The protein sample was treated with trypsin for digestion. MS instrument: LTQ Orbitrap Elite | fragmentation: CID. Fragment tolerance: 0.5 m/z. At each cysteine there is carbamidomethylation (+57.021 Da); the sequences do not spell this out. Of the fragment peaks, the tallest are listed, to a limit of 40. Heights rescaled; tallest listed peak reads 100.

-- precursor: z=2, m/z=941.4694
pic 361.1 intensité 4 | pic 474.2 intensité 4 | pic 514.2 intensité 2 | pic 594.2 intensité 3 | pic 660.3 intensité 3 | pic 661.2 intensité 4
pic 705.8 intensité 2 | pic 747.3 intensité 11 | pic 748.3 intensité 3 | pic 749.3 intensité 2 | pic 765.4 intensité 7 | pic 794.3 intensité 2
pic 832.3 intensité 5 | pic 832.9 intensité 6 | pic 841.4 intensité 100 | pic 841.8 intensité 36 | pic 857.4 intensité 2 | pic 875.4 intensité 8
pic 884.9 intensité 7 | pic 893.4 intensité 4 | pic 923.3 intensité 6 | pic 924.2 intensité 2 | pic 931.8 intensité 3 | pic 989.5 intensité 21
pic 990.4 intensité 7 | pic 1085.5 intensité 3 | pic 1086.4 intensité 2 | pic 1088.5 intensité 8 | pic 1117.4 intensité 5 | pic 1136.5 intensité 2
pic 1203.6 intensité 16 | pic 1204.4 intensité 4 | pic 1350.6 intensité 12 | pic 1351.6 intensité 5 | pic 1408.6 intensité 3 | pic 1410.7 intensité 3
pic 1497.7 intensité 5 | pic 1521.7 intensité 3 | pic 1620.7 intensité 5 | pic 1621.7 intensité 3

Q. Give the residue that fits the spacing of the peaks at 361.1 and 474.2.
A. The residue mass of leucine or isoleucine (L/I) is 113.1, which matches the gap of 113.1.

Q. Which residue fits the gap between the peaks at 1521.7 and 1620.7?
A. Observed difference: 99.0. Matching residue: valine (V). Residue mass: 99.1.

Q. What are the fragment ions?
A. y3 361.1; y4 474.2; y6 660.3; y7 747.3; y8 875.4; y9 989.5; y10 1088.5; y11 1203.6; y12 1350.6; y13 1497.7; y15++ 841.4; y16++ 884.9; b7 794.3; b8 893.4; b13 1408.6; b14 1521.7; b15 1620.7; y8-H2O 857.4; b5-H2O 514.2; b6-H2O 661.2; b10-H2O 1117.4; y7 iso1 748.3; y12 iso1 1351.6; b15 iso1 1621.7

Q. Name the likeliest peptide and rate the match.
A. LSPSFFDVNQSGEIVSR
Match confidence: high, 99%

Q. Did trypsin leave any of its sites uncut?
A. No missed sites.

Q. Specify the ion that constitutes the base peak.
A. It is y15++ at m/z 841.4: the last 15 residues (PSFFDVNQSGEIVSR), charge 2+.

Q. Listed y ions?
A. y3, y4, y6, y7, y8, y9, y10, y11, y12, y13, y15 and y16.

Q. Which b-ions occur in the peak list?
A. b7, b8, b13, b14 and b15.